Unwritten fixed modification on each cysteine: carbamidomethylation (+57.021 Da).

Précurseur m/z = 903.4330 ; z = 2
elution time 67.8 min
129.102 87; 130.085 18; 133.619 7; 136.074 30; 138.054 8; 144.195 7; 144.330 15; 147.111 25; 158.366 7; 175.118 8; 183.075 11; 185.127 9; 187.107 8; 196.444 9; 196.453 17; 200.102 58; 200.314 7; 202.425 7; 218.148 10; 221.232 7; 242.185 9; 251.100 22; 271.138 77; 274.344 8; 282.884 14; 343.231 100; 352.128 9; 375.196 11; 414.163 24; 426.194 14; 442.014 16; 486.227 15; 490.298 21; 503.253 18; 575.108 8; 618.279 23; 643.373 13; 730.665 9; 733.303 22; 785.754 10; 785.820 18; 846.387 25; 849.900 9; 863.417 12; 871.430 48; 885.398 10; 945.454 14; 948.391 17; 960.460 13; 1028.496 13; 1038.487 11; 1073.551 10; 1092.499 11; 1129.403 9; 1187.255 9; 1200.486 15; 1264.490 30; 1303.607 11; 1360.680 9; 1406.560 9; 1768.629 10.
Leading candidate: KIEEDVM[Oxidation]VLDDQNNK
Est. probability: 99%
PTMs: oxidation on M7; Theoretical neutral mass: 1804.8513 Da; Explained intensity: 43%; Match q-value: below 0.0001; Protein: Myosin-9 (MYH9, A0A671YF00); Precursor neutral mass: 1804.851 Da; Order taken from the database: K1-I2, E3-V6
Ion assignments: [(343.231, "a3"), (129.102, "y1-H2O"), (871.430, "parent-CH4SO(2+)"), (147.111, "y1"), (846.387, "y7"), (618.279, "y5"), (733.303, "y6"), (130.085, "y1-NH3"), (503.253, "y4"), (486.227, "y4-NH3"), (945.454, "y8"), (960.460, "b8"), (1028.496, "y9-CH4SO"), (375.196, "y3"), (1303.607, "b11"), (1092.499, "y9"), (1073.551, "b9"), (242.185, "b2")]

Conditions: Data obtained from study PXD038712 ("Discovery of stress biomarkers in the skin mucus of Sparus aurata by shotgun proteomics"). Biological source: Sparus aurata. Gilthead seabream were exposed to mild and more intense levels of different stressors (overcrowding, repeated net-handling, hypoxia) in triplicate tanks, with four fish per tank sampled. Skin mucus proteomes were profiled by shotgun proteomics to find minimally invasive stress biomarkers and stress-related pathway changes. The protease used was trypsin. The experiment used Q Exactive as its mass spectrometer.